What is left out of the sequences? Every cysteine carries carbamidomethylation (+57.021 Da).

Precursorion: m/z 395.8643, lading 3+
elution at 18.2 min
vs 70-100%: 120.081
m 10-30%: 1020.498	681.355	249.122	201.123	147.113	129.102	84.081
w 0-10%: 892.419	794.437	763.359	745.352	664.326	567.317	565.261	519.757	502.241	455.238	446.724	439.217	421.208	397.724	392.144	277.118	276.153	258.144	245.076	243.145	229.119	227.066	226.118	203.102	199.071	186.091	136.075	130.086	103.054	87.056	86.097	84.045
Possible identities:
1. FEDLNKYEK - 0.99
Chemical formula: C54H80N12O18 | Theoretical neutral mass: 1184.5714 Da | Mass error: -0.2 ppm | Matched intensity: 91% | Source protein: Glycoside hydrolase family 30 protein (SMACR_04400, A0A8S8ZSW8) | Location: 389-397
Peak identities:
m/z 120.081: Imm-F
m/z 249.122: a2
m/z 1020.498: y8-H2O
m/z 129.102: y1-H2O
m/z 84.081: Imm-K-NH3
m/z 147.113: y1
m/z 201.123: int DL-CO
m/z 681.355: y5
m/z 86.097: Imm-L/I
m/z 439.217: y3
m/z 130.086: y1-NH3
m/z 392.144: b3
m/z 567.317: y4
m/z 258.144: y2-H2O
m/z 794.437: y6
m/z 397.724: y6++
m/z 276.153: y2
m/z 455.238: y7++
m/z 245.076: int ED
m/z 277.118: b2
m/z 664.326: y5-NH3
m/z 243.145: int NK
m/z 229.119: int DL
m/z 84.045: Imm-E-H2O
m/z 136.075: Imm-Y
m/z 227.066: int ED-H2O
m/z 421.208: y3-H2O
m/z 519.757: y8++
m/z 87.056: Imm-N
m/z 446.724: y7-NH3++
m/z 892.419: b7-H2O

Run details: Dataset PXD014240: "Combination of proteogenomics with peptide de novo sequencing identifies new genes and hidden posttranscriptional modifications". The sample is from Sordaria macrospora. Sample details: strain: R19027 (wild type); genotype: wild type; genome: PRJNA391581; material: mycelium; time: 7 days; medium: BMM liquid medium; method: trypsin digestion, pH 8. Digestion of the proteins employed trypsin.